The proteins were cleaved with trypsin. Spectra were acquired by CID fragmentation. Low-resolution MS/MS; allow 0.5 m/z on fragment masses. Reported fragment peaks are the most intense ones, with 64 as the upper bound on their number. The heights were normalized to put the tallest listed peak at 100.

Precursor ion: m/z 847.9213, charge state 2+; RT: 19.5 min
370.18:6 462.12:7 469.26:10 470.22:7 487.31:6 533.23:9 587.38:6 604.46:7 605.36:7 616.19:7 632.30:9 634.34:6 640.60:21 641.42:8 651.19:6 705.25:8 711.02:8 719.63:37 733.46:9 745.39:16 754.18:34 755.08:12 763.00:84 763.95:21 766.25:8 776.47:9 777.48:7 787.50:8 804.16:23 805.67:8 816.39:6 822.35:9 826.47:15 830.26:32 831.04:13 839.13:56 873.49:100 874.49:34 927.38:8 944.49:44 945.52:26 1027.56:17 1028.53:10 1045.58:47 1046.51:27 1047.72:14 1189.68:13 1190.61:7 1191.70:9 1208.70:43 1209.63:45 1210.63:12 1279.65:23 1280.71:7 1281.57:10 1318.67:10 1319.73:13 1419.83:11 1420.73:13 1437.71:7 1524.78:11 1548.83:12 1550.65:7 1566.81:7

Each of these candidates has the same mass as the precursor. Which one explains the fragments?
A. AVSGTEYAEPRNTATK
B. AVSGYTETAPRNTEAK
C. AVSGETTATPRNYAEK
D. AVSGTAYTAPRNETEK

Choose D, AVSGTAYTAPRNETEK. Matches (b and y ions) = 8 for A, 5 for B, 6 for C and 18 for D.

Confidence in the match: firm
Identified fragments: 873.49 = y7, 763.00 = y14++, 839.13 = parent-H2O++, 1045.58 = y9, 944.49 = y8, 1208.70 = y10, 719.63 = y13++, 874.49 = y7 13C, 1046.51 = y9 13C, 945.52 = y8 13C, 1279.65 = y11, 640.60 = y11++, 1027.56 = y9-H2O, 1189.68 = b12, 1420.73 = y13-NH3, 1548.83 = b15, 1419.83 = b14, 1524.78 = y14, 469.26 = b6-H2O, 1318.67 = b13, 776.47 = y6, 632.30 = b7-H2O, 733.46 = b8-H2O, 1191.70 = y10-NH3, 822.35 = b9, 1280.71 = y11 13C, 1437.71 = y13, 487.31 = b6